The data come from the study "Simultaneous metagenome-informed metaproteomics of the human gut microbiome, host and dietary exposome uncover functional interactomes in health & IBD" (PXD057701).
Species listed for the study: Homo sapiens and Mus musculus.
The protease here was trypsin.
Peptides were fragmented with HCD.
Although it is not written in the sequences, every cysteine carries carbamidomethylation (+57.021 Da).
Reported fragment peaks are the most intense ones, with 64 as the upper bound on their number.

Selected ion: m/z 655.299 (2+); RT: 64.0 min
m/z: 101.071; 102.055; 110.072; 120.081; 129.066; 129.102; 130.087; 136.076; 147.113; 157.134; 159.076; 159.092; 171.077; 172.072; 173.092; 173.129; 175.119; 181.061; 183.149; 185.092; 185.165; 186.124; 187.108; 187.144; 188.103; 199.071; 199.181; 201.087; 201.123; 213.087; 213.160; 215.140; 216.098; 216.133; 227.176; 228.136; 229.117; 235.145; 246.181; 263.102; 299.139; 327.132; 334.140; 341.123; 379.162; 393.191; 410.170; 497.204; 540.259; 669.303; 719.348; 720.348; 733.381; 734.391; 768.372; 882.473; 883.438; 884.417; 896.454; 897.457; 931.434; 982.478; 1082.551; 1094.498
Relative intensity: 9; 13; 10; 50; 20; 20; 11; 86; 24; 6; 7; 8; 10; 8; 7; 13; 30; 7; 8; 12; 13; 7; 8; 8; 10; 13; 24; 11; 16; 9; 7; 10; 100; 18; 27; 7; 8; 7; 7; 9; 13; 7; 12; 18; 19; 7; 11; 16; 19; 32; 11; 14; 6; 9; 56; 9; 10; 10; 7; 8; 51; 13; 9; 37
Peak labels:
ion	m/z
y1	175.119
y3	393.191
y4	540.259
y5	669.303
y6	768.372
y7	931.434
y8	1094.498
b2	216.098
b3	379.162
b2-NH3	199.071
a2	188.103
int. VE-CO	201.123
int. VE	229.117
int. YY-CO	299.139
int. YY	327.132
imm E	102.055
imm F	120.081
imm Y	136.076
Putative peptide: TNYYVEFSMR
P(correct): 0.99
Also possible: none found
Modified residues: none
Molecular formula: C59H84N14O18S
Calculated monoisotopic mass: 1308.5809 Da
Bonds covered: 7 of 9
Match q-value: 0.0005
Observed mass: 1308.583 Da
Residues the ladder does not order: T1-N2, S8-M9